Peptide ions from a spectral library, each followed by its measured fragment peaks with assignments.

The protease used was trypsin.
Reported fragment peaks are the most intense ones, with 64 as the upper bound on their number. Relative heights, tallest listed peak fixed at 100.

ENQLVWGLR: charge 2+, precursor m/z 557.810
131.72 = 2.6
226.09 = 3.1
261.13 = 3.5
271.19 = 6.5
310.14 = 3.2
324.20 = 2.8
324.21 = 3.2
326.15 = 3.1
329.21 = 4.1
337.12 = 3.3
345.23 = 6.1 y3
353.71 = 4.1
354.15 = 13.0
356.13 = 7.6
356.15 = 3.4
412.24 = 4.0
422.20 = 6.8
439.24 = 3.8
440.21 = 3.8
450.20 = 7.3
450.22 = 3.1
451.19 = 4.9
456.26 = 6.5 int LVWG
467.24 = 6.8
469.26 = 4.6
485.24 = 6.7 b4
488.25 = 4.1
489.29 = 3.1
499.22 = 4.5
514.28 = 12.2 y4-NH3
514.29 = 5.0
522.28 = 4.0
530.58 = 2.9
530.62 = 2.7
531.19 = 4.3
531.31 = 100.0 y4
532.29 = 3.1
549.29 = 5.6 parent-NH3++
549.80 = 5.7 parent-NH3++ 13C
577.31 = 3.4
584.31 = 3.1
595.33 = 3.7
614.35 = 5.4
630.38 = 81.4 y5
641.36 = 4.5
641.38 = 3.5
684.39 = 2.8
696.74 = 2.8
723.36 = 4.2
723.39 = 3.4
739.44 = 4.2
741.37 = 3.6
743.36 = 8.0
743.46 = 58.5 y6
753.44 = 3.5
806.38 = 3.8
854.49 = 20.8 y7-NH3
871.51 = 26.1 y7
877.39 = 3.5
956.44 = 3.7
978.04 = 3.7
979.51 = 8.5
996.49 = 3.6
996.52 = 2.9
Posterior probability: 0.99

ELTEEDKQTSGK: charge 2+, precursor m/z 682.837
231.11 = 7.7
392.22 = 8.4
456.28 = 1.2
502.28 = 6.7
511.70 = 2.0
520.28 = 11.4 y5
552.77 = 5.5 y10-H2O++
558.21 = 9.5
561.64 = 2.0
561.77 = 12.2 y10++
562.83 = 5.6
564.65 = 3.4
567.53 = 1.8
568.75 = 3.7
570.61 = 3.6
581.22 = 1.4
583.23 = 8.1
587.76 = 6.7
591.74 = 9.4
592.22 = 10.8
597.72 = 9.6
605.80 = 1.5
607.73 = 7.7
607.74 = 9.4
607.93 = 1.7
614.75 = 5.0
615.07 = 5.6
616.81 = 4.4
617.38 = 1.1
622.69 = 1.4
623.27 = 1.9
623.30 = 1.6
623.81 = 7.8
648.38 = 6.0 y6
648.45 = 2.7
652.82 = 7.3
658.36 = 4.8
660.83 = 13.4
661.53 = 13.6
669.84 = 10.7
674.30 = 13.2 parent-NH3++
731.32 = 7.4
763.39 = 16.4 y7
800.35 = 7.5
804.39 = 6.0
833.38 = 8.3
863.42 = 8.8
883.37 = 7.6
892.44 = 17.3 y8
941.43 = 8.2
1005.48 = 7.0
1021.40 = 4.3
1021.47 = 12.1 y9
1022.83 = 1.9
1023.24 = 4.8
1031.37 = 7.9
1038.48 = 8.3
1122.52 = 11.8 y10
1122.55 = 3.3
1124.54 = 12.9
1364.66 = 100.0
Posterior probability: 0.99

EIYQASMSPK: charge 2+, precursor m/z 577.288
244.18 = 13.0
249.17 = 7.0
292.14 = 2.3
296.13 = 6.5
303.13 = 5.7
318.15 = 8.9
331.20 = 11.9
334.15 = 5.3
370.38 = 6.6
377.14 = 7.9
452.19 = 7.6
462.24 = 2.4 y4
473.30 = 2.6
487.20 = 3.8
488.21 = 7.7
505.21 = 3.6
511.22 = 5.2
512.21 = 5.7
519.20 = 7.1
549.27 = 6.8 y5
554.26 = 6.8
568.28 = 7.9 parent-H2O++
575.26 = 5.6
596.70 = 2.8
602.30 = 18.8 y6-H2O
604.24 = 6.1
606.30 = 8.3
619.44 = 1.3
620.31 = 98.9 y6
621.42 = 4.9
623.15 = 4.2
625.84 = 2.1
633.23 = 7.2
650.26 = 3.0
668.27 = 7.0
694.78 = 2.6
707.23 = 4.1
729.31 = 7.0
731.34 = 23.4 y7-NH3
735.15 = 1.3
748.37 = 36.0 y7
759.36 = 5.6
805.35 = 10.0 b7-H2O
840.40 = 6.0
877.40 = 3.2
879.39 = 2.7
886.46 = 5.3
895.42 = 4.3
904.89 = 2.2
911.43 = 100.0 y8
911.46 = 9.4
912.57 = 3.8
913.15 = 1.3
914.41 = 2.5
921.45 = 6.3
946.55 = 3.9
961.42 = 9.5
999.46 = 3.6
1008.50 = 3.2
1011.53 = 8.1
1024.52 = 6.3 y9
1077.27 = 1.3
Posterior probability: 0.99